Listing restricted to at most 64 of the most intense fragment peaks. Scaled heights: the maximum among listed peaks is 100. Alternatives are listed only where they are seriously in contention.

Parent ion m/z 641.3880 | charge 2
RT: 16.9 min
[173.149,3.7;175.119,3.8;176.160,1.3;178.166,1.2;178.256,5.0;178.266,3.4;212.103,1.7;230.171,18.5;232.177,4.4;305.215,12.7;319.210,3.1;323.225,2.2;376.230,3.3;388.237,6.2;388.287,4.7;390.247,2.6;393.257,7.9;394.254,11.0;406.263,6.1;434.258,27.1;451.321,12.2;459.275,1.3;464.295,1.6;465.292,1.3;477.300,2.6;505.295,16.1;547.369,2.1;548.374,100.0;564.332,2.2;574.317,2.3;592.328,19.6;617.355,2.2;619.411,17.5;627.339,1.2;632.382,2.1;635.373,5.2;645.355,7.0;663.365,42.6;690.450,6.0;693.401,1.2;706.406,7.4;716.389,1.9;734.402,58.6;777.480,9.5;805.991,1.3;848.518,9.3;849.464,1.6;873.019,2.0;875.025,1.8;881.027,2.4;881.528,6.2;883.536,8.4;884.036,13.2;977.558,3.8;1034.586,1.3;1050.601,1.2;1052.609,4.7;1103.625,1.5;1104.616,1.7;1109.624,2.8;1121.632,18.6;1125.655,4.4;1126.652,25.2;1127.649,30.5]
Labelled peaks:
mz,ion
305.22,cleaved tag
451.32,y1
477.30,a2
505.30,b2
548.37,y2
564.33,a3
574.32,b3-H2O
592.33,b3
619.41,y3
632.38,precursor-H2O^2
635.37,a4
645.36,b4-H2O
663.37,b4
690.45,y4
706.41,a5
716.39,b5-H2O
734.40,b5
777.48,y5
Ranking:
1. (+304.21)-AESAAPK(+304.21) [about even]
2. (+304.21)-ASEAAPK(+304.21) [less likely]
Measured neutral mass: 1280.761 Da

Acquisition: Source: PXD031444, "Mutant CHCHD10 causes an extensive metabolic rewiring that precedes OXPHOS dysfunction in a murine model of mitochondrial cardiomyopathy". The sample was sourced from Mus musculus. Conditions of this sample: material: heart. The protease here was trypsin. Acquired on Orbitrap Fusion Lumos with HCD.